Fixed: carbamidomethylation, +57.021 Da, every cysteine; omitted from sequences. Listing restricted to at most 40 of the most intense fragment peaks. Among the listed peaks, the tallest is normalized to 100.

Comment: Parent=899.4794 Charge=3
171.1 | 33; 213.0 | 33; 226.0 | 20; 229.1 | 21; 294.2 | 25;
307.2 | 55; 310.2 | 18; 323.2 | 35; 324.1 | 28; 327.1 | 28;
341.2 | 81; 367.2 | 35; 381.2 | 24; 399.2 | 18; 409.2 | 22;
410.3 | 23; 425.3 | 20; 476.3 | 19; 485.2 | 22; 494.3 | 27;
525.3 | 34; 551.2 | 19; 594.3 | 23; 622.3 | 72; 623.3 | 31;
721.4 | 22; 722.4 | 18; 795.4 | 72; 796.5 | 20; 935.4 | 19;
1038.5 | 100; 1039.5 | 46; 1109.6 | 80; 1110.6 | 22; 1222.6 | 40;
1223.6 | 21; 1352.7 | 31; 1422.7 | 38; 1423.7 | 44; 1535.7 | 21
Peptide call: (pyro)-QTVEPDPVAAAVLAELAGADGITVHLR - 0.90
Mods: cyclisation to pyroglutamate on the N-terminus
Chemical formula: C119H194N32O39
Theoretical neutral mass: 2695.4181 Da
Precursor mass error: -0.6 ppm
Matched intensity: 43%
Cleavages seen: 9 of 26
Protein's organism: Trichodesmium erythraeum
Neutral mass: 2695.416 Da
Assignments: 1038.5 = y10, 1109.6 = y11, 795.4 = y7, 1039.5 = y10+i, 1222.6 = y12, 1422.7 = y14, 213.0 = b2, 327.1 = b6^2, 294.2 = b3-H2O, 721.4 = y6-NH3, 1110.6 = y11+i, 1223.6 = y12+i, 1535.7 = y15, 796.5 = y7+i, 425.3 = y3

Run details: The material is from Trichodesmium erythraeum IMS101. Sample conditions: strain: IMS101. The enzyme used for digestion was trypsin. Instrument = Orbitrap Fusion. Fragment m/z values are accurate only to about 0.5.